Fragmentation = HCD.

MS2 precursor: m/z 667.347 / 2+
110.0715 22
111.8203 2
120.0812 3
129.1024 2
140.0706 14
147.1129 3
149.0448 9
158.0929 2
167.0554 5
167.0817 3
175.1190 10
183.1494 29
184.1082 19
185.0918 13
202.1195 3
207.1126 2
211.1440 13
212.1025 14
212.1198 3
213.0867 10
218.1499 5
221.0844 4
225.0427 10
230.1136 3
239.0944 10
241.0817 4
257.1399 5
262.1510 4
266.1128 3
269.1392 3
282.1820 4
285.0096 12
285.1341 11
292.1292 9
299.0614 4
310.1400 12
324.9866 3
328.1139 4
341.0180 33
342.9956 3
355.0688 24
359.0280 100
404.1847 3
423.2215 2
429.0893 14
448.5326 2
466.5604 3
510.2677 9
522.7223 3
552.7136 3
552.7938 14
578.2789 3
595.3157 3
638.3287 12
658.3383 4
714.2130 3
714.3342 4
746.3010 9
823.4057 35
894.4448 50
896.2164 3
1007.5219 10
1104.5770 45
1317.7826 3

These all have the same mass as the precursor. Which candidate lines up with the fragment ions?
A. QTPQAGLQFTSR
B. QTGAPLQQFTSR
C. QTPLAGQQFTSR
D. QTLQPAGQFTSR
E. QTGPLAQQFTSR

C fits best. Matched ions (b and y): 8 for A, 7 for B, 10 for C, 7 for D and 7 for E.

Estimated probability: 99%
Annotated peaks: y1 (175.1190) | y2 (262.1510) | y4 (510.2677) | y5 (638.3287) | y7 (823.4057) | y8 (894.4448) | y9 (1007.5219) | y10 (1104.5770) | y10^2+ (552.7938) | b2 (230.1136) | y1-NH3 (158.0929) | b2-H2O (212.1025) | b2-NH3 (213.0867) | b3-NH3 (310.1400) | b4-NH3 (423.2215) | a2 (202.1195) | precursor-H2O^2+ (658.3383) | internal PLA (282.1820) | internal PLAGQQ (595.3157) | Imm-F (120.0812)